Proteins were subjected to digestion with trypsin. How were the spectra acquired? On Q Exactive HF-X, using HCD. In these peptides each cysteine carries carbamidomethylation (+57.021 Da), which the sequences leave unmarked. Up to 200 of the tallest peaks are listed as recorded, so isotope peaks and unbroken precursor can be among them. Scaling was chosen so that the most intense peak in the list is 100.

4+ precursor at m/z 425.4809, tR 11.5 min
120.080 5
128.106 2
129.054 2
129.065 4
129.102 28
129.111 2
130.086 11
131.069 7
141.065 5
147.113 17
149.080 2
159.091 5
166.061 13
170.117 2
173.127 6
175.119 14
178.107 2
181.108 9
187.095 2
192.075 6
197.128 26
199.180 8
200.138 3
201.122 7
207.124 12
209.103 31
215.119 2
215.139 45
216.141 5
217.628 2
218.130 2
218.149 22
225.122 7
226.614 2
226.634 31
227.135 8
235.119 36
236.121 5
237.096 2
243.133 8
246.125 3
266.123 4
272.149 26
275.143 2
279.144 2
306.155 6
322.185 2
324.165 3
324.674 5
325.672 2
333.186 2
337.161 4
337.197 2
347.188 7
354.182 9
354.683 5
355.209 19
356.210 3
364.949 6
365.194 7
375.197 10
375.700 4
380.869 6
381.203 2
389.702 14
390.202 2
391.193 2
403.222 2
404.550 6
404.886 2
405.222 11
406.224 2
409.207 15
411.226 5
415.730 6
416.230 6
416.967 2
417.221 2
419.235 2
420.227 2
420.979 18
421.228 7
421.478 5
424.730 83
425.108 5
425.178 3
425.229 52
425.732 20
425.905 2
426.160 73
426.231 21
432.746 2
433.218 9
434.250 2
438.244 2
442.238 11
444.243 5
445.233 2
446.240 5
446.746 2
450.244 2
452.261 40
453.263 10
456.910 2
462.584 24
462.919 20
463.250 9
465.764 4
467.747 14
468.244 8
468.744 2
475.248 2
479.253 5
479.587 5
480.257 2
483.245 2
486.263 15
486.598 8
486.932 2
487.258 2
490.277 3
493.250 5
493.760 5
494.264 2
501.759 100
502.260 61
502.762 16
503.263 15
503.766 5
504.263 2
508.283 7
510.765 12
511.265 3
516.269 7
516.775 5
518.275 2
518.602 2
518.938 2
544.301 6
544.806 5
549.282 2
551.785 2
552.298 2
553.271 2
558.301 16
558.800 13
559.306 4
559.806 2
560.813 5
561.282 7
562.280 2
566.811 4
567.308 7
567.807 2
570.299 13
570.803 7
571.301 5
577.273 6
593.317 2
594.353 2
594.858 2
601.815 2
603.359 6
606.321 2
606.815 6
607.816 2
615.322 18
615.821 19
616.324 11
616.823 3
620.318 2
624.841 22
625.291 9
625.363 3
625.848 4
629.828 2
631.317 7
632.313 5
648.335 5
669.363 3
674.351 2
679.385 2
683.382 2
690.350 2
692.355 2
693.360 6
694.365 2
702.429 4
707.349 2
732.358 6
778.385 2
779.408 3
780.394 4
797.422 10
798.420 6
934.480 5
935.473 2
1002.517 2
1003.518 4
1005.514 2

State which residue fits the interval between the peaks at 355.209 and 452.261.
The observed gap, 97.052, agrees with the residue mass of proline (P), 97.053.

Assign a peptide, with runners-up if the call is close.
ELAHQIRGDLNPHAK
Probability: 0.99

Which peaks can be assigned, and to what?
129.102 y1-18, 130.086 y1-17, 147.113 y1, 178.107 y3^2, 181.108 internal AH-28, 200.138 y2-18, 201.122 y2-17, 207.124 internal PH-28, 209.103 internal AH, 215.139 a2, 216.141 a2 iso1, 218.149 y2, 225.122 b2-18, 226.634 y4^2, 227.135 y4^2 iso1, 235.119 internal PH, 236.121 internal PH iso1, 243.133 b2, 266.123 internal HQ, 275.143 y5-17^2, 306.155 internal PHA, 322.185 internal LAH, 337.161 internal AHQ, 337.197 y3-18, 347.188 y12^4, 355.209 y3, 356.210 y3 iso1, 364.949 y13^4, 415.730 b7-18^2, 416.230 b7-17^2, 417.221 y8-18^2, 420.979 precursor-18^4, 421.228 precursor-17^4, 421.478 precursor-17^4 iso1, 433.218 b4-18, 434.250 y4-18, 442.238 internal IRGD, 444.243 b8-18^2, 450.244 internal LAHQ, 452.261 y4, 453.263 y4 iso1, 462.584 y12^3, 462.919 y12^3 iso1, 463.250 y12^3 iso2, 486.263 y13^3, 486.598 y13^3 iso1, 486.932 y13^3 iso2, 501.759 b9-18^2, 502.260 b9-18^2 iso1, 502.762 b9-18^2 iso2, 503.263 b9-18^2 iso3, 510.765 b9^2, 511.265 b9^2 iso1, 518.275 b14^3, 549.282 y5-17, 552.298 y10-17^2, 558.301 b10-18^2, 558.800 b10-18^2 iso1, 559.306 b10-18^2 iso2, 559.806 b10-18^2 iso3, 560.813 y10^2, 561.282 b5-18, 567.308 b10^2, 567.807 b10^2 iso1, 615.322 b11-18^2, 615.821 b11-17^2, 616.324 b11-17^2 iso1, 616.823 b11-17^2 iso2, 624.841 y11^2, 679.385 y6, 1002.517 b9-18